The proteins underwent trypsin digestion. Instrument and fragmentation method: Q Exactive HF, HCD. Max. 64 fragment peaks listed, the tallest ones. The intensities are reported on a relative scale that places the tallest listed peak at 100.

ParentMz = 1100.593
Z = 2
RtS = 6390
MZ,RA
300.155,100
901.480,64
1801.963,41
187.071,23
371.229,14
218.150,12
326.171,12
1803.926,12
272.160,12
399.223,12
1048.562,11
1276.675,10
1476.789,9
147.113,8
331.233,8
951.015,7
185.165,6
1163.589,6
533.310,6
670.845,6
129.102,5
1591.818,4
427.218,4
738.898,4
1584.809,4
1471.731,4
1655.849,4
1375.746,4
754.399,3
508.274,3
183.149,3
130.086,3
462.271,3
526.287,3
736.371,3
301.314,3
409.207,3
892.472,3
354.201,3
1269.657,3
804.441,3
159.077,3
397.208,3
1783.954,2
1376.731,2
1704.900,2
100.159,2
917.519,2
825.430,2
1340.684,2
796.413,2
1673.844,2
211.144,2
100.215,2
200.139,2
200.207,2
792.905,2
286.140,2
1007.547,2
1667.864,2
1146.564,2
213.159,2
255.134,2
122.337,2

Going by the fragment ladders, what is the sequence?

The neutral mass is 2199.171 Da for the 2+ precursor at m/z 1100.593.

y ions read from the C-terminal end; the starting point is water plus a proton (19.018):
y1 147.113: +128.095 = K
y2 218.150: +71.037 = A
y3 331.233: +113.083 = L/I
y4 462.271: +131.038 = M
y5 533.310: +71.039 = A
y7 804.441: +271.131 = a gap consistent with D + R
y8 917.519: +113.078 = L/I
y9 1048.562: +131.043 = M
y10 1163.589: +115.027 = D
y11 1276.675: +113.086 = L/I
y12 1375.746: +99.071 = V
y13 1476.789: +101.043 = T
y14 1591.818: +115.029 = D
y15 1704.900: +113.082 = L/I
y16 1801.963: +97.063 = P
Intact peptide (MH+) less the final y ion: 398.22 = an unresolved gap

b ladder as read from the N-terminus, with a proton (1.007) as the base:
b? 187.071: +186.064 = a gap consistent with W, or A + D, or E + G
b? 300.155: +113.084 = L/I
b? 399.223: +99.068 = V
b? 825.430: +426.207 = an unresolved gap
b? 1667.864: +842.434 = an unresolved gap

Result: {186.064}LVPLDTVLDML{271.131}AMLAK, incomplete where a mass is shown. Mass does not tell L from I, so L stands for either.

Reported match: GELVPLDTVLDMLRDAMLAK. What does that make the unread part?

186.064 = GE (calculated 186.064)
271.131 = RD (calculated 271.128)
Total: 2199.164 Da calculated, 2199.171 Da from the precursor.

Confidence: 0.99
Marked peaks:
129.102 y1-H2O
130.086 y1-NH3
147.113 y1
159.077 a2
183.149 int(PL-CO)
185.165 int(LV-CO)
187.071 b2
200.139 y2-H2O
211.144 int(PL)
213.159 int(LV)
218.150 y2
272.160 a3
300.155 b3
326.171 int(PLD)
331.233 y3
371.229 a4
399.223 b4
427.218 int(PLDT)
462.271 y4
526.287 int(PLDTV)
533.310 y5
738.898 y13^2
796.413 y14^2
804.441 y7
825.430 b8
892.472 y16-H2O^2
901.480 y16^2
917.519 y8
951.015 y17^2
1007.547 y18^2
1048.562 y9
1146.564 y10-NH3
1163.589 y10
1276.675 y11
1375.746 y12
1476.789 y13
1591.818 y14
1667.864 b15
1704.900 y15
1783.954 y16-H2O
1801.963 y16